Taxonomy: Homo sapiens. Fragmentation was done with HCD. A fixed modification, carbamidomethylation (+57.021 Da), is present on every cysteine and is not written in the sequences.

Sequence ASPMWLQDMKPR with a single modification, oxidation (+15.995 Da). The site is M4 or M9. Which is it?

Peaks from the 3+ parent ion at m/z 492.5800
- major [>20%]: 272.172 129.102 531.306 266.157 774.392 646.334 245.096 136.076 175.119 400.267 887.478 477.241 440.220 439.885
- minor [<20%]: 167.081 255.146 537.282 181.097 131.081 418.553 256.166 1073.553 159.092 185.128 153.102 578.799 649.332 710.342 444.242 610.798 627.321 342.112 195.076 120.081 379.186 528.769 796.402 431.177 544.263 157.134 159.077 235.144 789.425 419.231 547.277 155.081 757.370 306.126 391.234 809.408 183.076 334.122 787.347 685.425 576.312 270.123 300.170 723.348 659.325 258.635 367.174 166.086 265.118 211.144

The fragment evidence, y4²⁺ at 266.157, y4 at 531.306 and y6 at 774.392, agrees with M4 but not with M9. The modification sits at M4, so the peptide is ASPM(ox)WLQDMKPR.

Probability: 90%
Interpreted peaks:
  131.081 a2
  159.077 b2
  159.092 Imm-W
  175.119 y1
  245.096 int. PM(ox)
  255.146 y2-NH3
  266.157 y4²⁺
  272.172 y2
  300.170 int. WL
  306.126 int. M(ox)W-CO
  334.122 int. M(ox)W
  379.186 y6-NH3²⁺
  400.267 y3
  431.177 int. PM(ox)W
  439.885 y10³⁺
  440.220 y10³⁺+i
  444.242 y7²⁺
  528.769 y8-NH3²⁺
  531.306 y4
  537.282 y8²⁺
  578.799 y9-CH4SO²⁺
  610.798 y9²⁺
  646.334 y5
  659.325 y10²⁺
  757.370 y6-NH3
  774.392 y6
  787.347 int. PM(ox)WLQD
  887.478 y7
  1073.553 y8